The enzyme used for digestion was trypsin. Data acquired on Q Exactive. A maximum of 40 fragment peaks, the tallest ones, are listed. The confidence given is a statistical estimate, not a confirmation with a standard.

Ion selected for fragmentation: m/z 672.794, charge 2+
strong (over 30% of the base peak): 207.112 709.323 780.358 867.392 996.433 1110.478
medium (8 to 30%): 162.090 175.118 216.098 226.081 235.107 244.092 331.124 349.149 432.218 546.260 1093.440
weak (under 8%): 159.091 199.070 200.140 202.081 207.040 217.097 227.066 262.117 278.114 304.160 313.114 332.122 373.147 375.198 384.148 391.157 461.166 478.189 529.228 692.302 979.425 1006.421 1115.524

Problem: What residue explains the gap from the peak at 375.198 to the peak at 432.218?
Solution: The spacing comes out at 57.020. That corresponds to glycine (G), residue mass 57.021.

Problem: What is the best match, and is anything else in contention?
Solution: SFNESAYNGAER, probability 99%

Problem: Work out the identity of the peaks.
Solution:
207.112: a2
867.392: y8
709.323: y6
780.358: y7
1110.478: y10
996.433: y9
546.260: y5
244.092: internal NE
235.107: b2
175.118: y1
432.218: y4
226.081: internal NE-H2O
1093.440: y10-NH3
216.098: internal NE-CO
349.149: b3
331.124: internal NES
313.114: internal NES-H2O
262.117: internal FN
332.122: b3-NH3
478.189: b4
304.160: y2
217.097: b2-H2O
461.166: b4-NH3
692.302: y6-NH3
375.198: y3
391.157: internal FNE
278.114: internal YN
373.147: internal FNE-H2O